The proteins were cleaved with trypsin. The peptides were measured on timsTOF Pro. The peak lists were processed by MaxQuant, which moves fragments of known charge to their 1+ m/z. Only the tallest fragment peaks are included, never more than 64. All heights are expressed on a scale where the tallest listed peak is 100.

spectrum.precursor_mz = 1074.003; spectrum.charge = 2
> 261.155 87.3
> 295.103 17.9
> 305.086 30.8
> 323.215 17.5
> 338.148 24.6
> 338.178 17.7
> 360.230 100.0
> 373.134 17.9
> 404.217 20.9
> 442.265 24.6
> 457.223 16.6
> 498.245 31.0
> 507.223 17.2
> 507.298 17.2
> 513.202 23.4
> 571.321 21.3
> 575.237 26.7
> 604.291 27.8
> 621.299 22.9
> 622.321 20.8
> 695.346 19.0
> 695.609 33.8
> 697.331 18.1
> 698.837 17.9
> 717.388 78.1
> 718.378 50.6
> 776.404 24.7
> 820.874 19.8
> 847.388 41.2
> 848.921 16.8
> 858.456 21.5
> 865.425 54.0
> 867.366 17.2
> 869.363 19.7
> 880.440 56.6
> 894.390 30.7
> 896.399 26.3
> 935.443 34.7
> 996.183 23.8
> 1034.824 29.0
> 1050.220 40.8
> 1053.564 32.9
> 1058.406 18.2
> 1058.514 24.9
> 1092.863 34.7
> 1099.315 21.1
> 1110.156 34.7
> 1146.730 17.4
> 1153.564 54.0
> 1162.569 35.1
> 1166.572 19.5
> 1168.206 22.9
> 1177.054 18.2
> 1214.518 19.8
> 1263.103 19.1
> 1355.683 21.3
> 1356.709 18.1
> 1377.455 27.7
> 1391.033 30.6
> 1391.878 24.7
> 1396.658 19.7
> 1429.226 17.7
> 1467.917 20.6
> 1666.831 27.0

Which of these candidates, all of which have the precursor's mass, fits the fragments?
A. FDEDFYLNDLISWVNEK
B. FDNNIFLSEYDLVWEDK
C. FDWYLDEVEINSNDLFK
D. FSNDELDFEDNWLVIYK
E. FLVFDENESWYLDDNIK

E, namely FLVFDENESWYLDDNIK. In terms of matched b and y ions, the counts are 0 for A, 2 for B, 0 for C, 0 for D and 11 for E.

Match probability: 99%
Interpreted peaks: y5 (604.291), y6 (717.388), y7 (880.440), y9 (1153.564), y11 (1396.658), y14++ (894.390), b2 (261.155), b3 (360.230), b4 (507.298), b5 (622.321), b7 (865.425), b7-H2O (847.388), int(ENE) (373.134)